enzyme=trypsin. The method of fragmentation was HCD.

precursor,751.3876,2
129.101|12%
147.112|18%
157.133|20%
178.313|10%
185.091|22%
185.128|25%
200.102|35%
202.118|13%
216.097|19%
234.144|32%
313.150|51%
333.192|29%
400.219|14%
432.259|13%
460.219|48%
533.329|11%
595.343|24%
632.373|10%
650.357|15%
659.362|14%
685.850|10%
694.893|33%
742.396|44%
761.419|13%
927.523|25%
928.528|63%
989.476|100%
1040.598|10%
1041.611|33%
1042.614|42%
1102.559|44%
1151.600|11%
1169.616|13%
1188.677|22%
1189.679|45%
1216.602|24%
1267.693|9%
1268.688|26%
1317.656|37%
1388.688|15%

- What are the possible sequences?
  IATNIC(+125.05)ESIVWK
Conf.: confident, 99%

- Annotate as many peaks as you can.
  y1: 147.112
y2: 333.192
y3: 432.259
y5: 632.373
y6: 761.419
y7: 989.476
y8: 1102.559
y9: 1216.602
y10: 1317.656
y11: 1388.688
b2: 185.128
b4: 400.219
y1-H2O: 129.101
a2: 157.133

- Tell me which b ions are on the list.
  b2 and b4.

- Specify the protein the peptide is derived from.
  RHTO0S06e09208g1_1 (RHTO0S_06e09208g, A0A061AWP1, Rhodotorula toruloides), residues 184 to 195; it is shared, with other genes numbering 2.